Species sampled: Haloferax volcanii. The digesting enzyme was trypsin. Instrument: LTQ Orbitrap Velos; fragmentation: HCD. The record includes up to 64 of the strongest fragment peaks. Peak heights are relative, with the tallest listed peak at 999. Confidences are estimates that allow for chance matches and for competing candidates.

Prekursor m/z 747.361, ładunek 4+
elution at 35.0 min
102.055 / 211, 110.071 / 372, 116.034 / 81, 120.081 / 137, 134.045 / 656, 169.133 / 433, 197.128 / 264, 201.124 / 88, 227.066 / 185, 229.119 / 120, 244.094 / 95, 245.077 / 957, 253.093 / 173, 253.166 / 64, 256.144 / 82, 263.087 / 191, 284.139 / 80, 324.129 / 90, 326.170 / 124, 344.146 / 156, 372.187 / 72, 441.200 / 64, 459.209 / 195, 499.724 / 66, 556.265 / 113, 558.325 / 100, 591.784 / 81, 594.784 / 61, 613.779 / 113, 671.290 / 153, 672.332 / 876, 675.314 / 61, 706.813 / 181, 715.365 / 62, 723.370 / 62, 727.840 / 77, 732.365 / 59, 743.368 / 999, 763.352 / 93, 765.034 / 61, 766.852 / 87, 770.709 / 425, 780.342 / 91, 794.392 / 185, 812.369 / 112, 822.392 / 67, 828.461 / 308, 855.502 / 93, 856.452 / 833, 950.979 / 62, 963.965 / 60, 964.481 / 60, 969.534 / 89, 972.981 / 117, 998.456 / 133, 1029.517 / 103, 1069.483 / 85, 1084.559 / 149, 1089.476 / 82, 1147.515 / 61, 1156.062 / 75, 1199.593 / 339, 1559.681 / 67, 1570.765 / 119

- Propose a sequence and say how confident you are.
  LREGTDALLDDLGEAHHTLHDAFPVED
ID confidence: confident
Other candidates: none

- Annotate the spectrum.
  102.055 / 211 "immonium E", 110.071 / 372 "immonium H", 116.034 / 81 "y1-H2O", 120.081 / 137 "immonium F", 134.045 / 656 "y1", 169.133 / 433 "int PV-CO", 197.128 / 264 "int PV", 201.124 / 88 "int LD-CO", 227.066 / 185 "?", 229.119 / 120 "int LD", 244.094 / 95 "?", 245.077 / 957 "y2-H2O", 253.093 / 173 "int HD", 253.166 / 64 "b2-NH3", 256.144 / 82 "?", 263.087 / 191 "y2", 284.139 / 80 "?", 324.129 / 90 "int HDA", 326.170 / 124 "int PVE", 344.146 / 156 "y3-H2O", 372.187 / 72 "b7++", 441.200 / 64 "y4-H2O", 459.209 / 195 "y4", 499.724 / 66 "?", 556.265 / 113 "?", 558.325 / 100 "?", 591.784 / 81 "b11-NH3++", 594.784 / 61 "?", 613.779 / 113 "?", 671.290 / 153 "?", 672.332 / 876 "b6", 675.314 / 61 "?", 706.813 / 181 "?", 715.365 / 62 "?", 723.370 / 62 "?", 727.840 / 77 "?", 732.365 / 59 "b20+++", 743.368 / 999 "b7", 763.352 / 93 "?", 765.034 / 61 "?", 766.852 / 87 "?", 770.709 / 425 "b21+++", 780.342 / 91 "?", 794.392 / 185 "b22+++", 812.369 / 112 "?", 822.392 / 67 "?", 828.461 / 308 "a8", 855.502 / 93 "?", 856.452 / 833 "b8", 950.979 / 62 "?", 963.965 / 60 "b18-H2O++", 964.481 / 60 "?", 969.534 / 89 "b9", 972.981 / 117 "b18++", 998.456 / 133 "?", 1029.517 / 103 "b19++", 1069.483 / 85 "?", 1084.559 / 149 "b10", 1089.476 / 82 "?", 1147.515 / 61 "?", 1156.062 / 75 "?", 1199.593 / 339 "b11", 1559.681 / 67 "?", 1570.765 / 119 "?"